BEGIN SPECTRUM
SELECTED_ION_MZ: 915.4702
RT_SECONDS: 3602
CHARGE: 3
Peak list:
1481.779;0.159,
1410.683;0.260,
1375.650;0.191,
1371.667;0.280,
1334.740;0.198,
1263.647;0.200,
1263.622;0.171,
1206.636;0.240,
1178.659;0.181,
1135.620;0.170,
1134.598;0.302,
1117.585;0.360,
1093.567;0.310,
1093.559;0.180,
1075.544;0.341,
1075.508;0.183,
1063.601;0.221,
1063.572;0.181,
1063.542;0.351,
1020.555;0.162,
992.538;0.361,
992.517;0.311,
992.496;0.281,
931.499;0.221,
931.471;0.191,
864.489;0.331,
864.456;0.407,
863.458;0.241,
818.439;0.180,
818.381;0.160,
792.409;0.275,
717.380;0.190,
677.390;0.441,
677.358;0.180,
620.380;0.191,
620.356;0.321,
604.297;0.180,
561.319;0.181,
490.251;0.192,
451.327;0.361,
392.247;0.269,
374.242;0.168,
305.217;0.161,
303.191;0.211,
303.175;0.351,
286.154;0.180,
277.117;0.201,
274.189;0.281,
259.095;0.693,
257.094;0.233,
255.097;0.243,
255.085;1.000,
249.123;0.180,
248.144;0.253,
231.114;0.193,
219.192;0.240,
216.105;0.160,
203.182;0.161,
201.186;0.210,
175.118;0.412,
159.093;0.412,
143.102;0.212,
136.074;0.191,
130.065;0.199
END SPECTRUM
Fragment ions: 175.118: y1 | 274.189: y2 | 604.297: y5 | 717.380: y6 | 864.456: y7 | 992.517: y8 | 1063.542: y9 | 1134.598: y10 | 1263.622: y11 | 1410.683: y12 | 392.247: b1 | 620.356: b3 | 677.390: b4 | 863.458: b5 | 992.496: b6 | 1093.559: b7 | 1206.636: b8 | 1481.779: b10 | 1117.585: y10-NH3 | 1075.544: b7-H2O | 159.093: imm W
Top hit: (itraq8)-SLDGWETLQFEAAQFINSEVR
How sure: 0.99
Mods: an iTRAQ 8-plex tag on the N-terminus | Formula: C116[13C]7H186N31[15N]O39 | Calculated monoisotopic mass: 2743.3760 Da | Mass error: +4.6 ppm | Cleavages seen: 17 of 20 | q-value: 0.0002 | Residues the ladder does not order: L2-D3, N17-E19

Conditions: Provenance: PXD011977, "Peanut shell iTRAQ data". Taxonomy: Arachis hypogaea. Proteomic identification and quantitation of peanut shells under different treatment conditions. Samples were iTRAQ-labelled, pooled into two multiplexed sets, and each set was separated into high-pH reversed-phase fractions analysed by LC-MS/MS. Sample conditions: run type: fraction series; material: shell; extract: high-pH reversed-phase peptide fraction; itraq channels: mixed treatment conditions. Digestion protease: trypsin. Acquisition instrument: TripleTOF 5600.